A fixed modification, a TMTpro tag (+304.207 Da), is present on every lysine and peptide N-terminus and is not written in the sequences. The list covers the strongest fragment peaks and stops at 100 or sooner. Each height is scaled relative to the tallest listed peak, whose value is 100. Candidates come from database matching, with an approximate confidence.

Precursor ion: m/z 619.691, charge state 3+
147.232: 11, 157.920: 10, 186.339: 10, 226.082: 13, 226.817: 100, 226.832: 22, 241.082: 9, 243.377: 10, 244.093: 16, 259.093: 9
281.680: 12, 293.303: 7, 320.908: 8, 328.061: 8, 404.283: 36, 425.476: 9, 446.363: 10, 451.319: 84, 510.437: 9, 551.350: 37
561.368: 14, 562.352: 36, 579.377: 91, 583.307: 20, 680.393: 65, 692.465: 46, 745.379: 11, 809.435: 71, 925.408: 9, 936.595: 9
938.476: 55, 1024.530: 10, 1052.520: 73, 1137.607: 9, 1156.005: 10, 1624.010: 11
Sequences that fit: {"VFEQ(deam)ENLLQK": 0.99}
Modified residues: deamidation on Q4; Molecular formula: C72[13C]14H139N15[15N]4O25; Measured neutral mass: 1856.051 Da; Stretches of unproven order: none
Ions assigned: 579.38 -> y2, 451.32 -> y1, 1052.52 -> b6, 809.44 -> b4, 680.39 -> b3, 938.48 -> b5, 692.47 -> y3, 551.35 -> b2, 404.28 -> b1, 562.35 -> y2-NH3, 244.09 -> EN internal, 561.37 -> y2-H2O, 226.08 -> EN-H2O internal, 281.68 -> y2-NH3²⁺, 1024.53 -> a6, 241.08 -> EQ(deam)-H2O internal, 259.09 -> EQ(deam) internal

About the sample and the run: Proteins were subjected to digestion with trypsin. Instrument for these spectra: Orbitrap Fusion Lumos.